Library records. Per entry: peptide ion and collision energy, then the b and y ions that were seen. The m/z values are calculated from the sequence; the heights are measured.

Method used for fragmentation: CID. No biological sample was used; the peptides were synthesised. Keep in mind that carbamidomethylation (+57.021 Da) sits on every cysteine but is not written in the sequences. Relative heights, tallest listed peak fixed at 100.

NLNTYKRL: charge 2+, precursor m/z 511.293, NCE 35
228.134 <21> <b2>
288.203 <13> <y2>
290.184 <1> <y4²⁺>
340.708 <2> <y5²⁺>
342.177 <6> <b3>
367.695 <1> <b6²⁺>
397.730 <64> <y6²⁺>
416.298 <14> <y3>
443.225 <6> <b4>
445.746 <48> <b7²⁺>
454.272 <100> <y7²⁺>
579.361 <23> <y4>
606.288 <3> <b5>
680.409 <37> <y5>
734.383 <1> <b6>
794.452 <78> <y6>
890.484 <9> <b7>
907.536 <1> <y7>

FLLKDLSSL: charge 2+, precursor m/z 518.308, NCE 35
219.134 <11> <y2>
261.160 <39> <b2>
306.166 <6> <y3>
365.729 <1> <b6²⁺>
374.244 <7> <b3>
388.232 <1> <y7²⁺>
409.245 <1> <b7²⁺>
419.250 <1> <y4>
444.774 <3> <y8²⁺>
452.761 <5> <b8²⁺>
502.339 <2> <b4>
534.277 <2> <y5>
617.366 <2> <b5>
662.372 <21> <y6>
730.450 <16> <b6>
775.456 <100> <y7>
817.482 <19> <b7>
888.540 <3> <y8>
904.514 <20> <b8>

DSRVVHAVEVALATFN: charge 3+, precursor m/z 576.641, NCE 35
203.066 <1> <b2>
279.156 <1> <b5²⁺>
280.129 <23> <y2>
347.685 <1> <b6²⁺>
359.167 <1> <b3>
381.177 <21> <y3>
383.204 <2> <b7²⁺>
432.738 <3> <b8²⁺>
452.214 <15> <y4>
458.236 <1> <b4>
497.259 <8> <b9²⁺>
546.793 <12> <b10²⁺>
557.304 <3> <b5>
565.298 <16> <y5>
582.312 <13> <b11²⁺>
586.309 <1> <y11²⁺>
636.335 <2> <y6>
638.854 <41> <b12²⁺>
674.373 <78> <b13²⁺>
685.377 <1> <y13²⁺>
694.363 <1> <b6>
724.896 <95> <b14²⁺>
735.404 <1> <y7>
763.428 <1> <y14²⁺>
765.400 <1> <b7>
798.431 <100> <b15²⁺>
864.446 <1> <y8>
864.469 <1> <b8>
993.511 <1> <b9>
1034.552 <1> <y10>
1092.580 <1> <b10>
1163.617 <1> <b11>

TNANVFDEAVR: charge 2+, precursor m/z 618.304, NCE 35
175.119 <1> <y1>
216.098 <8> <b2>
274.187 <4> <y2>
287.135 <6> <b3>
295.151 <1> <y5²⁺>
345.224 <4> <y3>
401.178 <5> <b4>
418.219 <1> <y7²⁺>
474.267 <9> <y4>
475.241 <1> <y8²⁺>
500.246 <30> <b5>
510.759 <3> <y9²⁺>
567.781 <1> <y10²⁺>
589.294 <17> <y5>
647.315 <4> <b6>
736.362 <100> <y6>
762.342 <4> <b7>
835.431 <19> <y7>
891.384 <1> <b8>
949.474 <23> <y8>
962.421 <2> <b9>
1020.511 <26> <y9>
1061.490 <5> <b10>
1134.554 <1> <y10>

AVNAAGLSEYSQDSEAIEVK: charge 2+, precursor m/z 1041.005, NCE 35
356.193 <2> <b4>
375.224 <22> <y3>
427.230 <4> <b5>
484.251 <3> <b6>
488.308 <11> <y4>
553.272 <1> <y10²⁺>
559.345 <14> <y5>
597.336 <15> <b7>
634.804 <1> <y11²⁺>
684.367 <7> <b8>
688.388 <7> <y6>
699.325 <1> <y12²⁺>
742.841 <1> <y13²⁺>
775.420 <13> <y7>
799.383 <1> <y14²⁺>
813.410 <11> <b9>
863.413 <3> <y16²⁺>
890.447 <26> <y8>
898.931 <4> <y17²⁺>
955.953 <10> <y18²⁺>
976.473 <29> <b10>
1005.487 <1> <y19²⁺>
1018.505 <25> <y9>
1063.505 <9> <b11>
1105.537 <77> <y10>
1191.564 <11> <b12>
1268.600 <75> <y11>
1306.591 <9> <b13>
1393.623 <6> <b14>
1397.643 <39> <y12>
1484.675 <100> <y13>
1522.666 <16> <b15>
1593.703 <18> <b16>
1597.759 <14> <y14>
1654.781 <37> <y15>
1706.787 <85> <b17>
1725.818 <12> <y16>
1796.855 <3> <y17>
1835.829 <19> <b18>
1910.898 <1> <y18>
1934.898 <12> <b19>

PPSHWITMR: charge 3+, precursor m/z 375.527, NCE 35
175.119 <39> <y1>
195.113 <1> <b2>
204.107 <1> <y3²⁺>
210.106 <4> <b4²⁺>
282.145 <1> <b3>
303.145 <43> <b5²⁺>
306.159 <4> <y2>
353.689 <14> <y5²⁺>
359.687 <20> <b6²⁺>
407.207 <60> <y3>
410.211 <1> <b7²⁺>
419.204 <44> <b4>
422.218 <12> <y6²⁺>
465.734 <9> <y7²⁺>
514.261 <100> <y8²⁺>
520.291 <29> <y4>
605.283 <9> <b5>
706.370 <7> <y5>
718.367 <1> <b6>
819.415 <1> <b7>
843.429 <1> <y6>
930.461 <1> <y7>

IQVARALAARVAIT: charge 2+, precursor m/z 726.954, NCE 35
233.150 <4> <y2>
242.150 <13> <b2>
304.187 <1> <y3>
341.218 <8> <b3>
351.219 <1> <y7²⁺>
403.255 <2> <y4>
412.255 <6> <b4>
412.261 <6> <b8²⁺>
443.279 <1> <y9²⁺>
447.780 <5> <b9²⁺>
521.330 <3> <y10²⁺>
525.830 <53> <b10²⁺>
556.849 <5> <y11²⁺>
559.356 <6> <y5>
568.357 <32> <b5>
575.364 <10> <b11²⁺>
606.383 <8> <y12²⁺>
610.883 <85> <b12²⁺>
630.393 <11> <y6>
639.394 <11> <b6>
667.425 <100> <b13²⁺>
670.412 <9> <y13²⁺>
701.430 <17> <y7>
752.478 <16> <b7>
814.515 <18> <y8>
823.515 <20> <b8>
885.552 <40> <y9>
894.552 <15> <b9>
1041.653 <1> <y10>
1050.653 <1> <b10>
1112.690 <1> <y11>
1149.721 <1> <b11>
1211.758 <1> <y12>
1220.759 <2> <b12>
1333.843 <1> <b13>

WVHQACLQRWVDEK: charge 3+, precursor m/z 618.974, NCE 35
196.095 <1> <y3²⁺>
212.111 <1> <b3²⁺>
245.629 <1> <y4²⁺>
276.140 <19> <b4²⁺>
276.155 <19> <y2>
286.155 <2> <b2>
391.182 <1> <y3>
423.214 <6> <b3>
448.216 <1> <b7²⁺>
490.251 <1> <y4>
512.245 <3> <b8²⁺>
537.291 <1> <y8²⁺>
551.273 <3> <b4>
590.296 <8> <b9²⁺>
617.306 <1> <y9²⁺>
622.310 <1> <b5>
652.824 <9> <y10²⁺>
676.330 <2> <y5>
683.335 <3> <b10²⁺>
716.854 <19> <y11²⁺>
732.870 <5> <b11²⁺>
782.340 <30> <b6>
785.383 <68> <y12²⁺>
790.383 <100> <b12²⁺>
832.431 <1> <y6>
834.917 <10> <y13²⁺>
854.904 <4> <b13²⁺>
895.424 <1> <b7>
960.490 <1> <y7>
1023.483 <1> <b8>
1073.574 <1> <y8>
1179.584 <1> <b9>
1233.604 <1> <y9>
1304.642 <1> <y10>
1365.663 <1> <b10>
1464.732 <1> <b11>